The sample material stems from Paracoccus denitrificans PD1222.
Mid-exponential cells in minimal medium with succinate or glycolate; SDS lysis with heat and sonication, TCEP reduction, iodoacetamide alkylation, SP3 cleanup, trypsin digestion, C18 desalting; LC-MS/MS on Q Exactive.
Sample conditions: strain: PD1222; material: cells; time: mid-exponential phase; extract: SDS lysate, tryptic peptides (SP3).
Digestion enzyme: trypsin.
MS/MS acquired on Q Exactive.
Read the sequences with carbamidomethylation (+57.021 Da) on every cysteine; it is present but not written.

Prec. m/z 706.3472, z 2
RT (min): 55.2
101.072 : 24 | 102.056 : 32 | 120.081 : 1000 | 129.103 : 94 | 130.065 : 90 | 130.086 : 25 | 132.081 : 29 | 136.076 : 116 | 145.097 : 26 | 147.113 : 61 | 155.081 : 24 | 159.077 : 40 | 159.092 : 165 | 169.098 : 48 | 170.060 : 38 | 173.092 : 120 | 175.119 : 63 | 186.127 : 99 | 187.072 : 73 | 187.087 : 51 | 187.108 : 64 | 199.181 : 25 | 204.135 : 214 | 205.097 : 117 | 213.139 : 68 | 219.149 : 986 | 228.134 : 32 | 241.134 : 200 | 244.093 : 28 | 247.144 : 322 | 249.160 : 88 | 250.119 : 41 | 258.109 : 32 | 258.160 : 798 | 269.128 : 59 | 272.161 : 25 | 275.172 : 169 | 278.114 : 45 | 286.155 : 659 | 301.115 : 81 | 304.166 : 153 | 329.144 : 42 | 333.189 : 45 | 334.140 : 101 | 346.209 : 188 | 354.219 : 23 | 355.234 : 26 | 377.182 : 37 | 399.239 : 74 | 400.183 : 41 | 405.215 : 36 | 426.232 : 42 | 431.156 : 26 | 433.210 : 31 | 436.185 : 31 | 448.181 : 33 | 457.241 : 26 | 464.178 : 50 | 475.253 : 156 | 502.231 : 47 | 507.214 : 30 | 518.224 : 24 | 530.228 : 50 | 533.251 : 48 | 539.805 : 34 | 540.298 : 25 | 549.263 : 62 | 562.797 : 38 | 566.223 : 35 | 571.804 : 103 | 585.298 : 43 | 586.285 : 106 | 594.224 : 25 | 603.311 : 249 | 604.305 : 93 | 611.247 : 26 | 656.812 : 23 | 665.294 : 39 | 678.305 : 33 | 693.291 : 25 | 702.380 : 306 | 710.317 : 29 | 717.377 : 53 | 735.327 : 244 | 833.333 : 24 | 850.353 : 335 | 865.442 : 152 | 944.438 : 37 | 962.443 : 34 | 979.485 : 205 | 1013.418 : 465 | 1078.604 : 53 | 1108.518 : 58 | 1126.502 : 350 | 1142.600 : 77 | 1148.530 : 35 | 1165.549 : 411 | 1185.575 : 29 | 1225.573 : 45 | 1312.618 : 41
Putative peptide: VFGENYVQEAAGK
Est. probability: 99%
Elemental formula: C63H94N16O21
Error: +1.3 ppm
Backbone bonds with an ion: 12 of 12
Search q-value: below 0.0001
Protein's organism: Paracoccus denitrificans
Residues whose order the peaks leave open: none
Peak annotations:
immonium F	120.081
a2	219.149
b3-H2O	286.155
y11	1165.549
b2	247.144
y7	702.380
y6	603.311
y2	204.135
y9	979.485
y4	346.209
y3	275.172
y5	475.253
b3	304.166
y8	865.442
internal-FG	205.097
immonium Y	136.076
y6-NH3	586.285
internal-FGE	334.140
y1-H2O	129.103
internal-GEN	301.115
internal-GE	187.072
y2-NH3	187.108
y1	147.113
y10	1108.518
b5-NH3	530.228
internal-GENY	464.178
internal-NY	278.114
y6-H2O	585.298
internal-QEA	329.144
y12	1312.618
internal-NY-CO	250.119
internal-QEAA	400.183
internal-GE-CO	159.077
internal-NYV	377.182
a4	405.215
y11-NH3	1148.530
internal-FGEN	448.181
immonium E	102.056
internal-VQ	228.134
internal-QE	258.109
b4	433.210
b6	710.317
internal-EN	244.093
y5-H2O	457.241
y1-NH3	130.086
b6-NH3	693.291
immonium Q	101.072
y12 2+	656.812